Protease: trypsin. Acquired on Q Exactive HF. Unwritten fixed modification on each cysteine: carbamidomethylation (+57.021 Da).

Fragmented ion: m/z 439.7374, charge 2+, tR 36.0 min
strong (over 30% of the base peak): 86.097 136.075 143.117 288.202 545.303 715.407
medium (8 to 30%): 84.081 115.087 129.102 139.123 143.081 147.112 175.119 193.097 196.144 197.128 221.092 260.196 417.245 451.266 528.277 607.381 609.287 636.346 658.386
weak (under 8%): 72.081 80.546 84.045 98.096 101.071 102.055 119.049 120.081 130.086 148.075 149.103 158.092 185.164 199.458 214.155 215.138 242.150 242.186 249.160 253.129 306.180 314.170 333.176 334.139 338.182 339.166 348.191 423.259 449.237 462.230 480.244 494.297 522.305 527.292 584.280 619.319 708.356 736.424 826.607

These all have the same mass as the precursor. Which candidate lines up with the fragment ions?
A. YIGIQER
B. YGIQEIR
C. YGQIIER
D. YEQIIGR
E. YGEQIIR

B.

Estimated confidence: 99%
Peak labels:
84.045,immonium E-H2O
86.097,immonium L/I
101.071,immonium Q
102.055,immonium E
136.075,immonium Y
158.092,y1-NH3
175.119,y1
193.097,a2
214.155,internal-IQ-CO
221.092,b2
242.150,internal-IQ
288.202,y2
306.180,a3
417.245,y3
462.230,b4
527.292,y4-H2O
528.277,y4-NH3
545.303,y4
658.386,y5
715.407,y6
Likely interfering peptide: AAEIAYIK, 2+, precursor 439.75. Ions: b2 143.081, y1 147.112, y2 260.196, y3 423.259, y4 494.297, y5 607.381, y6 736.424